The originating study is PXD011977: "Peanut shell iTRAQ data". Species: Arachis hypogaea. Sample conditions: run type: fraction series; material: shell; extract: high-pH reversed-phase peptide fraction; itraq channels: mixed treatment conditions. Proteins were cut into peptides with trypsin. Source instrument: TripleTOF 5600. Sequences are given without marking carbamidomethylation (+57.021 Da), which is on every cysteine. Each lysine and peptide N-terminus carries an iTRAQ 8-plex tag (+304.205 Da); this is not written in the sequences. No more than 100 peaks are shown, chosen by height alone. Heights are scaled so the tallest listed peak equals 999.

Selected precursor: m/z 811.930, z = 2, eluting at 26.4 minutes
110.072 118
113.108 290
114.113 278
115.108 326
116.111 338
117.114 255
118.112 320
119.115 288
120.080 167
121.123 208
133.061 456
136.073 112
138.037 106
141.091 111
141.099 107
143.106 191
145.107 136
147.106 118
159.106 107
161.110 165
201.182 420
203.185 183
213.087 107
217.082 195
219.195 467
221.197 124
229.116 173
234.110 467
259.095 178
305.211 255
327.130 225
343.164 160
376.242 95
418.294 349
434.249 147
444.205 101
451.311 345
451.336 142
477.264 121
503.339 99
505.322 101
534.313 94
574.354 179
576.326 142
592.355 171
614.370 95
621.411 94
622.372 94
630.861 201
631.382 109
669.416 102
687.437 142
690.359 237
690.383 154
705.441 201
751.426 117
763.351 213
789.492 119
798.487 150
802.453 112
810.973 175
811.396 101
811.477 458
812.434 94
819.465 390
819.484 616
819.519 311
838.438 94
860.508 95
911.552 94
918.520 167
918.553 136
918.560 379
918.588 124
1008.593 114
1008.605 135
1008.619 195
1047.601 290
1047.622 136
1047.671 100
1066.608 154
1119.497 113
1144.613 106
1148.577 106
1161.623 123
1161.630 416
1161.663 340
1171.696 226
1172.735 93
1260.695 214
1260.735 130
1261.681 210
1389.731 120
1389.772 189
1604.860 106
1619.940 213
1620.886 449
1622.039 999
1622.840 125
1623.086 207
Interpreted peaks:
y1: 133.061
y2: 234.110
b1: 418.294
b2: 505.322
b3: 592.355
b4: 705.441
b5: 819.484
b6: 918.553
b7: 1047.601
b8: 1161.630
b9: 1260.695
b10: 1389.772
y2-NH3: 217.082
y4-H2O: 444.205
b3-H2O: 574.354
b4-H2O: 687.437
b5-NH3: 802.453
b8-NH3: 1144.613
p: 1622.840
cleaved tag: 305.211
tag reporter: 113.108
tag reporter: 114.113
tag reporter: 115.108
tag reporter: 116.111
tag reporter: 117.114
tag reporter: 118.112
tag reporter: 119.115
Peptide call: LSSINVENVETN
Chance of being right: 0.99
PTMs: only the fixed ones | Chemical formula: C61[13C]7H115N18[15N]O26 | Monoisotopic mass: 1621.8466 Da | Intensity explained: 34% | Bonds covered: 11 of 11 | Protein's organism: Arachis hypogaea | Neutral mass: 1621.845 Da | Specificity: one end was not made by the enzyme